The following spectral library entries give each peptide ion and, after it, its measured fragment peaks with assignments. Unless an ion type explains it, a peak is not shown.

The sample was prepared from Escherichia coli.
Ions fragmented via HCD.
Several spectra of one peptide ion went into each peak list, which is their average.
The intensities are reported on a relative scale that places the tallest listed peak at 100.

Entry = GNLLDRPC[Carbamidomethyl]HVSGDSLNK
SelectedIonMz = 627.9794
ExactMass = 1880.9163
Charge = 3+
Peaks
110.072   91% immonium H
129.102   100% y(1)-H2O
130.086   29% y(1)-NH3
147.113   56% y(1)
155.045   17% b(2)-NH3
172.072   81% b(2)
244.130   21% y(2)-NH3
257.161   15% a(3)
261.156   71% y(2)
285.156   40% b(3)
461.273   26% y(4)
532.258   42% b(9)^2
581.793   33% b(10)^2
622.305   32% precursor-NH3^3
633.320   15% y(6)
685.332   27% y(12)^2
711.333   26% b(13)^2
720.352   71% y(7)
742.849   53% y(13)^2
745.844   26% b(14)-H2O^2
754.849   27% b(14)^2
799.392   66% y(14)^2
819.422   56% y(8)
926.446   17% b(8)
How sure: 0.99